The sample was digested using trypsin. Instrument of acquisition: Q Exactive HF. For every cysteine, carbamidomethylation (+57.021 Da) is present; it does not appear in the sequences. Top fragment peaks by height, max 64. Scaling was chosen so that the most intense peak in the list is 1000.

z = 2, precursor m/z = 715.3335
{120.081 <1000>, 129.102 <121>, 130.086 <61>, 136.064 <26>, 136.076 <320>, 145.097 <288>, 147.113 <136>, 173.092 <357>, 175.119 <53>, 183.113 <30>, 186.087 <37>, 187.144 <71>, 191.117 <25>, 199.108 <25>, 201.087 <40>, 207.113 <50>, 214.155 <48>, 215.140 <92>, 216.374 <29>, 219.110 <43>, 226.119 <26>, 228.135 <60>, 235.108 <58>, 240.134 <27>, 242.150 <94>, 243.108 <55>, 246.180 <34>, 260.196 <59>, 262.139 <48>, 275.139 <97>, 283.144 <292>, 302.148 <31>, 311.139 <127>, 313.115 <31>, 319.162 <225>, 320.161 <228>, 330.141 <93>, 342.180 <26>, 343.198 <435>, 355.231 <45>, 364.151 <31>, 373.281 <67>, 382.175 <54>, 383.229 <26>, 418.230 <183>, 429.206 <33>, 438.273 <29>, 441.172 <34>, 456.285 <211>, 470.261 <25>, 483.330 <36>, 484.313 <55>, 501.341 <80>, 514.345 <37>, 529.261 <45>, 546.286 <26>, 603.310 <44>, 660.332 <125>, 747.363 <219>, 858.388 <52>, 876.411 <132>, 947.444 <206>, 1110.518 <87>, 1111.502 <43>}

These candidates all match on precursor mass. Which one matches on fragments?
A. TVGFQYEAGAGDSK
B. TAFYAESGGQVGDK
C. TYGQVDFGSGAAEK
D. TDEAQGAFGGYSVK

TAFYAESGGQVGDK, labeled B. b and y ions that find a matching peak: 1 for A, 14 for B, 2 for C and 2 for D.

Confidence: 99%
Explained peaks:
120.081  immonium F
129.102  y(1)-H2O+
130.086  y(1)-NH3+
136.076  immonium Y
145.097  a(2)+
147.113  y(1)+
173.092  b(2)+
186.087  int. GQ
201.087  int. AE
207.113  int. YA-CO
228.135  int. QV
235.108  int. YA
243.108  int. GGQ
262.139  y(2)+
283.144  int. FY-CO
302.148  b(3)-H2O+
311.139  int. FY
319.162  y(3)+
320.161  b(3)+
330.141  int. SGGQ
342.180  int. GGQV
364.151  int. YAE
382.175  int. AFY
418.230  y(4)+
529.261  y(5)-NH3+
546.286  y(5)+
603.310  y(6)+
660.332  y(7)+
747.363  y(8)+
858.388  y(9)-H2O+
876.411  y(9)+
947.444  y(10)+
1110.518  y(11)+
1111.502  b(11)+